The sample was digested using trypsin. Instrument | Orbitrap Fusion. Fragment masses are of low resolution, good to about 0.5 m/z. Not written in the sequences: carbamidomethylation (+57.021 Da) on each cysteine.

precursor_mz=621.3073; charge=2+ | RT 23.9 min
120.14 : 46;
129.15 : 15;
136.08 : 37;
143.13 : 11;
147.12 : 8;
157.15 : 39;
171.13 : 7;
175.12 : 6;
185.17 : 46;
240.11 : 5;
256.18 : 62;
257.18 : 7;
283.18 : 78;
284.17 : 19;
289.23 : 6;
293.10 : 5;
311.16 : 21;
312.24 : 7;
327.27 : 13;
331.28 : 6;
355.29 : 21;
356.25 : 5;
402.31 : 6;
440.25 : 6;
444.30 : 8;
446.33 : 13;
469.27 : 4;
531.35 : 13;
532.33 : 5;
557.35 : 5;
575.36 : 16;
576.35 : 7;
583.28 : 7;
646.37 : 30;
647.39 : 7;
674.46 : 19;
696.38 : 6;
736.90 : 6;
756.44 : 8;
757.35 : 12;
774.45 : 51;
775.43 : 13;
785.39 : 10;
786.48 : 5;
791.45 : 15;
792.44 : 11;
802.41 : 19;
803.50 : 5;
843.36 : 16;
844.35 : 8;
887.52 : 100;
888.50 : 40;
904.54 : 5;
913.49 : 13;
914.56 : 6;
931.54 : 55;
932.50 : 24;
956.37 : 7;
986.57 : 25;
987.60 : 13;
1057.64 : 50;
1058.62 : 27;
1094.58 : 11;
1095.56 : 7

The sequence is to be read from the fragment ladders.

Given a precursor m/z of 621.3073 and a charge of 2+, the neutral mass equals 1240.600 Da.

The y ladder begins at 19.018 (water plus a proton) and is read from the C-terminus:
y1 147.12: +128.10 = K/Q
y3 331.28: +184.16 = a gap that may be A + L/I, or P + S (this step gives no order)
y4 446.33: +115.05 = D
y5 575.36: +129.03 = E
y6 674.46: +99.10 = V
y7 802.41: +127.95 = K/Q
y8 931.54: +129.13 = E
y9 1094.58: +163.04 = Y
Last y -> MH+ (whole peptide): 147.03 = F

b series, read from the N-terminus, starting from a proton (1.007):
b2 311.16: +310.15 = a gap that may be F + Y, or M(+15.99) + Y (this step gives no order)
b3 440.25: +129.09 = E
b ion 1095.56: +655.31 = residues left unassigned
Final b -> MH+ less water: 128.04 = K/Q

Putting the steps together: FYE(K/Q)VED[gap 184.16](K/Q). This is not a full sequence.

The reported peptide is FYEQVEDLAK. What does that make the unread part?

184.16 = LA (calculated 184.121)
Calculated mass 1240.598 Da; observed 1240.600 Da.

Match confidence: near certain
Labelled peaks: 129.15 (y(1)-H2O) | 136.08 (imm. Y) | 147.12 (y(1)) | 283.18 (a(2)) | 293.10 (b(2)-H2O) | 311.16 (b(2)) | 331.28 (y(3)) | 440.25 (b(3)) | 446.33 (y(4)) | 557.35 (y(5)-H2O) | 575.36 (y(5)) | 576.35 (y(5) isotope) | 674.46 (y(6)) | 785.39 (y(7)-NH3) | 786.48 (y(7)-NH3 isotope) | 802.41 (y(7)) | 803.50 (y(7) isotope) | 913.49 (y(8)-H2O) | 931.54 (y(8)) | 932.50 (y(8) isotope) | 1094.58 (y(9)) | 1095.56 (b(9))